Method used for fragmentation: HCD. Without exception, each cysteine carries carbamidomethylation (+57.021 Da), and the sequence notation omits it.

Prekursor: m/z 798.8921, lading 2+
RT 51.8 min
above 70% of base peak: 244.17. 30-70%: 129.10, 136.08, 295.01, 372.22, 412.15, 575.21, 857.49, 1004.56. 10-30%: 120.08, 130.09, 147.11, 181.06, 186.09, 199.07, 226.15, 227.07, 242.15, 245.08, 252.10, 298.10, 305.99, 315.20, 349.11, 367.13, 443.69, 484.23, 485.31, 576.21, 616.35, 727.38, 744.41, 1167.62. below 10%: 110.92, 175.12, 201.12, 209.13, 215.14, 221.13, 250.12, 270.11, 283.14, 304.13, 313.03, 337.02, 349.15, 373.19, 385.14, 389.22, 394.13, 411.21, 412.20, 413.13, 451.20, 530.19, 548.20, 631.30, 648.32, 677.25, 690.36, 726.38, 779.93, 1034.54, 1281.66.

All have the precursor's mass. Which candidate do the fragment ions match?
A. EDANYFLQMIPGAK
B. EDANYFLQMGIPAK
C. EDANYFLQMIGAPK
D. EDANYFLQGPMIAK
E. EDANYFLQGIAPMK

Select C (EDANYFLQMIGAPK).

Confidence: very high, 99%
Fragment annotation: imm. F 120.08; y1-H2O 129.10; y1-NH3 130.09; imm. Y 136.08; y1 147.11; internal AN 186.09; y2-H2O 226.15; b2-H2O 227.07; internal LQ 242.15; y2 244.17; b2 245.08; b3-H2O 298.10; y3 315.20; internal ANY 349.15; y4 372.22; internal LQM 373.19; internal FLQ 389.22; b4-H2O 412.15; b4-NH3 413.13; y5 485.31; b5-H2O 575.21; y6 616.35; y7-NH3 727.38; y7 744.41; y8 857.49; y9 1004.56; y10 1167.62; y11 1281.66